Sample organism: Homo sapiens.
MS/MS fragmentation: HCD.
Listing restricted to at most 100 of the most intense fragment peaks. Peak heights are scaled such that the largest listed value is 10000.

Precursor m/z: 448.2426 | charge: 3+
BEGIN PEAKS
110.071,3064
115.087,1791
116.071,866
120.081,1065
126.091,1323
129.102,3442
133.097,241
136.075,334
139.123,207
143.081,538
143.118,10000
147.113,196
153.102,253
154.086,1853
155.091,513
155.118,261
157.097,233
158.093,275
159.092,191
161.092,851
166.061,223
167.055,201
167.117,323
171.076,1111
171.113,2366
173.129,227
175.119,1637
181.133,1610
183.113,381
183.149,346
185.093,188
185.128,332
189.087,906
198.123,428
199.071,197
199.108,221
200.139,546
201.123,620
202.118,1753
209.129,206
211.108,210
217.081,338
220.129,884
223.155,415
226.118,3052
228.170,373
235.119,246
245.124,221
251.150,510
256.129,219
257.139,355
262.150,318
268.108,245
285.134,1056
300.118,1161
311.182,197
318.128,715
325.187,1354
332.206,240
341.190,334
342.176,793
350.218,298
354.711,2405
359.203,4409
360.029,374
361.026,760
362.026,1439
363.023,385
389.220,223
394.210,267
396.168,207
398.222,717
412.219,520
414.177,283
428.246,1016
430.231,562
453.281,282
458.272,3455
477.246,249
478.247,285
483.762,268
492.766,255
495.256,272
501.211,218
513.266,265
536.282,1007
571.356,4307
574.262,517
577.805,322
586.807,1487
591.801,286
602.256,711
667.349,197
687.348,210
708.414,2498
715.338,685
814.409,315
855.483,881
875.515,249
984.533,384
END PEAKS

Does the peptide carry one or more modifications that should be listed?
The answer is no.

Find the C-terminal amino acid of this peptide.
Arginine, written R.

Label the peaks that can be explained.
imm(H) = 110.07 | imm(F) = 120.08 | a2 = 143.12 | b2-H2O = 153.10 | PS-CO internal = 157.10 | y1-NH3 = 158.09 | TS-CO internal = 161.09 | TS-H2O internal = 171.08 | b2 = 171.11 | VT-CO internal = 173.13 | y1 = 175.12 | VT-H2O internal = 183.11 | PS internal = 185.09 | TS internal = 189.09 | SE-H2O internal = 199.07 | VT internal = 201.12 | SE internal = 217.08 | HL-CO internal = 223.16 | y2-NH3 = 245.12 | HL internal = 251.15 | FH-CO internal = 257.14 | y2 = 262.15 | FH internal = 285.13 | TSE-H2O internal = 300.12 | TSE internal = 318.13 | y3-H2O = 341.19 | y3-NH3 = 342.18 | HLV internal = 350.22 | y6(2+) = 354.71 | y3 = 359.20 | EFH-H2O internal = 396.17 | EFH internal = 414.18 | y7(2+) = 428.25 | y4 = 458.27 | SEFH internal = 501.21 | y9(2+) = 536.28 | y5 = 571.36 | y10-H2O(2+) = 577.81 | y10(2+) = 586.81 | y6 = 708.41 | y7 = 855.48

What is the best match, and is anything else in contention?
AVTSEFHLVPSR
Posterior probability: 99%

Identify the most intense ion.
The peak at m/z 143.118 is assigned to a2, which represents the first 2 residues (AV), charge 1+, minus CO.

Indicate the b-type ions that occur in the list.
b2.

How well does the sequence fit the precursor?
The expected m/z is 448.2420, making the error +1.4 ppm.

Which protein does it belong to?
Nectin-4 (NECTIN4, Q96NY8), residues 203 to 214.